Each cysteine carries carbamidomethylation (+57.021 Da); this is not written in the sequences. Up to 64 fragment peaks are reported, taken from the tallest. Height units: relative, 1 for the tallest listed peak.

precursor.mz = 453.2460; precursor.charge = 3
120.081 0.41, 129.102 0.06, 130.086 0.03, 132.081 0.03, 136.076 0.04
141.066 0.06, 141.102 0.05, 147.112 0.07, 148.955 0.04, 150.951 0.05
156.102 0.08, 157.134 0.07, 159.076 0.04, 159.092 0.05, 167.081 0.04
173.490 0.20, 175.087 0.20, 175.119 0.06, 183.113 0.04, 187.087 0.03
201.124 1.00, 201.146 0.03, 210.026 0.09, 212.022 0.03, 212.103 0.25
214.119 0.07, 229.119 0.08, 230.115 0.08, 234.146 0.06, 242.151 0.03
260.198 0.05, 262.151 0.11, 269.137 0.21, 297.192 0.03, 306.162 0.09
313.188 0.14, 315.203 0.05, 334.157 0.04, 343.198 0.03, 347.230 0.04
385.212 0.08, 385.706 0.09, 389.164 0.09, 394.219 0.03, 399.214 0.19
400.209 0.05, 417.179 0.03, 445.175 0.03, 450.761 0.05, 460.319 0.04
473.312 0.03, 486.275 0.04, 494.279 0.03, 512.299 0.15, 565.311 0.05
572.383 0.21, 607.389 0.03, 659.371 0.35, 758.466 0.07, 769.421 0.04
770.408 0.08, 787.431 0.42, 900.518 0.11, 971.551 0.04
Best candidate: DIGTAIQFLHSR
Conf.: 99%
Formula: C60H96N18O18 | Error: +0.9 ppm | Cleavages seen: 9 of 11 | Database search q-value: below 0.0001 | Source protein: MAP kinase-activated protein kinase 3 (Mapkapk3, Q3UMW7) | Species: Mus musculus | Observed mass: 1356.716 Da | Residues the ladder does not order: D1-I2, G3-T4
What each peak is:
y1 175.119
y2 262.151
y3 399.214
y4 512.299
y5 659.371
y6 787.431
y6^2 394.219
y7 900.518
y7^2 450.761
y8 971.551
y8^2 486.275
y10^2 565.311
b2 229.119
y4-H2O 494.279
y6-H2O 769.421
y6-NH3 770.408
y6-H2O^2 385.212
y6-NH3^2 385.706
a2 201.124
int. GT-H2O 141.066
int. GT 159.076
int. GTA-H2O 212.103
int. GTA 230.115
int. IQ 242.151
int. AIQ 313.188
int. IGTA 343.198
immonium F 120.081

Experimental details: Organism: Mus musculus. The proteins were cleaved with trypsin. Mass spectrometer: Orbitrap Fusion Lumos. Fragmentation method: HCD.